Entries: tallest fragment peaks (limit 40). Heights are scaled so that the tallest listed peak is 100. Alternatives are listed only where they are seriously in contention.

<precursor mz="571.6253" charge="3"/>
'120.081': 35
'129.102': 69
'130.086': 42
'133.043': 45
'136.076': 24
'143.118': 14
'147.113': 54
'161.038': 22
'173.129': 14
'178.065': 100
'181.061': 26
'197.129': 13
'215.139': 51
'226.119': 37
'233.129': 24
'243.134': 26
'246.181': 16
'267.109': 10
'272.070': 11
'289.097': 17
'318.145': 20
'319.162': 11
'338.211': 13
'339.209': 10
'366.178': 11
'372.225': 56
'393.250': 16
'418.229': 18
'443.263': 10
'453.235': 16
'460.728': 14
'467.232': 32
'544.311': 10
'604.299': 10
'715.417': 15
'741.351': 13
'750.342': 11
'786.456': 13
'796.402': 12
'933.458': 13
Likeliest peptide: C(cam)QPYGLHEVHVFVK
Confidence: 0.90
Calculated mass: 1711.8504 Da | Share of listed intensity explained: 38% | Order not shown by the fragments: C1-Q2, P3-V11
Ion assignments: F immonium (120.081), y1-H2O (129.102), y1-NH3 (130.086), a1 (133.043), Y immonium (136.076), y1 (147.113), y3^2+ (197.129), y2 (246.181), b2-NH3 (272.070), b2 (289.097), internal PYG (318.145), internal HEV (366.178), y3 (393.250)

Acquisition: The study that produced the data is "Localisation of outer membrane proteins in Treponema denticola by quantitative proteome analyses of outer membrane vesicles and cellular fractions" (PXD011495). The sample under study is from Treponema denticola ATCC 35405. Sample conditions: strain: ATCC 35405. The peptides come from proteins digested with trypsin. Setup: Q Exactive, HCD.